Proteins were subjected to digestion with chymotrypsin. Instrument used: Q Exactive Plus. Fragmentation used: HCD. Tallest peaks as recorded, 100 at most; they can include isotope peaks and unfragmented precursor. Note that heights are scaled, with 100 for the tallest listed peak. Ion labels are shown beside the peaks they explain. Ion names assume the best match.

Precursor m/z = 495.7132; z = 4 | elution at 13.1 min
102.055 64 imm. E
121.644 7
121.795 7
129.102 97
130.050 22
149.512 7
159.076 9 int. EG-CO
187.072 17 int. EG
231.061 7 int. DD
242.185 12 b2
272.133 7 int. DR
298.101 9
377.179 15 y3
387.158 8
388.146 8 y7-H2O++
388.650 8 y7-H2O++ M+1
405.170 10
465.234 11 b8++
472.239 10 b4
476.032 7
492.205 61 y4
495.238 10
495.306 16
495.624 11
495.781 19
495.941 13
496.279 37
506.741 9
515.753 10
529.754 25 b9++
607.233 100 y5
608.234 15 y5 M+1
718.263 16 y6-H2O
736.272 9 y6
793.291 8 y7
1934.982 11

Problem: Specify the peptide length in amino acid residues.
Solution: Peptide length = 17 residues.

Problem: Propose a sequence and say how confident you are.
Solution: IKDDEKEAEEGEDDRDS
Chance of being right: 98%

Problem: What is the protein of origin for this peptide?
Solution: Heterogeneous nuclear ribonucleoprotein C-like 1 (HNRNPCL1, O60812), residues 270 to 286; the same sequence is also encoded elsewhere (other genes: 1).

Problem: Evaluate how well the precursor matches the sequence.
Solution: The computed m/z is 495.7133; the error is therefore -0.1 ppm.

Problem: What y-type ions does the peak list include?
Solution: y3, y4, y5, y6 and y7.

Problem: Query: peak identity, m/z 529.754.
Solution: The ion b9++ accounts for m/z 529.754: the first 9 residues (IKDDEKEAE), charge 2+.